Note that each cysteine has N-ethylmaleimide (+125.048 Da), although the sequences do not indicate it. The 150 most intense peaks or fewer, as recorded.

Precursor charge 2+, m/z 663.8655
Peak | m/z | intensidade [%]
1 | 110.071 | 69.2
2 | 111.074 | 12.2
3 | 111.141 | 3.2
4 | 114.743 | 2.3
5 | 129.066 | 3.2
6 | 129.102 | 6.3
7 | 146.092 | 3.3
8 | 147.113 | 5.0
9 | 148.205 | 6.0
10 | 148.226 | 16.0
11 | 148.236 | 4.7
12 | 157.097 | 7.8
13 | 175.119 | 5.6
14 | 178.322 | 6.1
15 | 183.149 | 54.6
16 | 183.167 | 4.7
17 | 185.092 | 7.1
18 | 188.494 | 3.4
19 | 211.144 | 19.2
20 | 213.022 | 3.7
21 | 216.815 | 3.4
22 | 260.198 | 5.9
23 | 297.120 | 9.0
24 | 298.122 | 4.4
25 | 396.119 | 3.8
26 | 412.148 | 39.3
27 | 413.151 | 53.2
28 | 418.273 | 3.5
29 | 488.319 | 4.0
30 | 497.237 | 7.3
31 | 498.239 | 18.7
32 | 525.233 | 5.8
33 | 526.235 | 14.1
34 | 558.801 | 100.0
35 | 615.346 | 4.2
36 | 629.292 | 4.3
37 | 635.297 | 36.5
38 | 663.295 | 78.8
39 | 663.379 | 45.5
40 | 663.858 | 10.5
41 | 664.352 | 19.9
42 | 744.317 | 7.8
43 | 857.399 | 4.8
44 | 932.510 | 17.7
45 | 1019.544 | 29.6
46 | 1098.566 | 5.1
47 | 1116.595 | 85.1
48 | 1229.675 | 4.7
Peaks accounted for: 147.113 (y1), 260.198 (y2), 932.510 (y8), 1019.544 (y9), 1116.595 (y10), 558.801 (y10^2+), 1229.675 (y11), 615.346 (y11^2+), 211.144 (b2), 129.102 (y1-H2O), 183.149 (a2), 157.097 (PS-CO internal), 185.092 (PS internal), 629.292 (PSSTQQ internal)
Best candidate: PLPSSTQQDILK, 95%; or PIPSSTQQDILK, 5%
The sequence fits with Ile and with Leu.
Monoisotopic mass: 1325.7191 Da | Error: -2.0 ppm | Matched intensity: 40% | Measured neutral mass: 1325.716 Da

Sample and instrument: The study's record names Yarrowia lipolytica and Rhodotorula toruloides. Sample conditions: strain: IFO0880; material: cells; method: label-free data-dependent acquisition, Orbitrap Fusion Lumos. Digestion enzyme: trypsin. The spectra were recorded with HCD fragmentation.